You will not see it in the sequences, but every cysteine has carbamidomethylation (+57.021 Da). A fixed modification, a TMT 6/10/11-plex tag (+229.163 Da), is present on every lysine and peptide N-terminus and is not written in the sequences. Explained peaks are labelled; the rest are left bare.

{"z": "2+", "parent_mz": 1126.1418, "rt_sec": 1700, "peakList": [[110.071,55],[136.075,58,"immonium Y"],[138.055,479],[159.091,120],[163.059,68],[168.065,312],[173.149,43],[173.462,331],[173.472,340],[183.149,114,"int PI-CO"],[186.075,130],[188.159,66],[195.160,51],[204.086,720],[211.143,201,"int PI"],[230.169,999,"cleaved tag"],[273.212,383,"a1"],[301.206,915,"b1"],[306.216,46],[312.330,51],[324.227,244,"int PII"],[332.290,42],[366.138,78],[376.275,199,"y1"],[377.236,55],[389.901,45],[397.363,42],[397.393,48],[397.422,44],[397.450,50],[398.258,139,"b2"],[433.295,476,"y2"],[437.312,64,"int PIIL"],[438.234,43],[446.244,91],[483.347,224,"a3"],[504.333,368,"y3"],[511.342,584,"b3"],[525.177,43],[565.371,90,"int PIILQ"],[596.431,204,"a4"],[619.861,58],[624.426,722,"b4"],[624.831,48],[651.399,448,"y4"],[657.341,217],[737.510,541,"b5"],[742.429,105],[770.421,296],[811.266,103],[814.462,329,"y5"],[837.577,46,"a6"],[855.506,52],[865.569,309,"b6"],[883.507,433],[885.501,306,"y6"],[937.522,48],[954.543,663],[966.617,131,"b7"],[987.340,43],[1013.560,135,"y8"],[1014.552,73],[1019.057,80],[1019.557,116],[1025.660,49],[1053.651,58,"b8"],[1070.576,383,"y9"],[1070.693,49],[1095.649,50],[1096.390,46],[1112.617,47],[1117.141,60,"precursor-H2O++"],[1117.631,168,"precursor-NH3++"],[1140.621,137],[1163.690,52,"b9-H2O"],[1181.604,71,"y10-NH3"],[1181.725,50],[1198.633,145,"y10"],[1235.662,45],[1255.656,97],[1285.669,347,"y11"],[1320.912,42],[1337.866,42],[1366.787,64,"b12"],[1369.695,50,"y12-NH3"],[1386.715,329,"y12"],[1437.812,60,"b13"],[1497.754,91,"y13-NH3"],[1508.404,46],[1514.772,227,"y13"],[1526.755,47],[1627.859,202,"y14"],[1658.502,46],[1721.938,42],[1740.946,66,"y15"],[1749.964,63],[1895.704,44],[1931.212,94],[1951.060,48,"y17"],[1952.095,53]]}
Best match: APIILQTSQGGAAYFAGK
How sure: confident, 99%
Theoretical neutral mass: 2250.2778 Da; Cleavages seen: 16 of 17; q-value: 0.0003; Source protein: Fructose-bisphosphate aldolase (CTHT_0050360, G0SD09); Location: 56-73; Species: Chaetomium thermophilum

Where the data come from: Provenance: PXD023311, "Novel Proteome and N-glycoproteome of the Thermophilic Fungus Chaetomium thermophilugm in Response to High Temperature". Taxonomy: Thermochaetoides thermophila. The sample: strain: CGMCC 3.17990; material: mycelium; medium: CCM medium; time: 3 days growth; temperature: 30, 50 and 55 °C mixed in one TMT set; fraction: 12. The proteins had been digested by trypsin. These are HCD spectra acquired on Q Exactive Plus.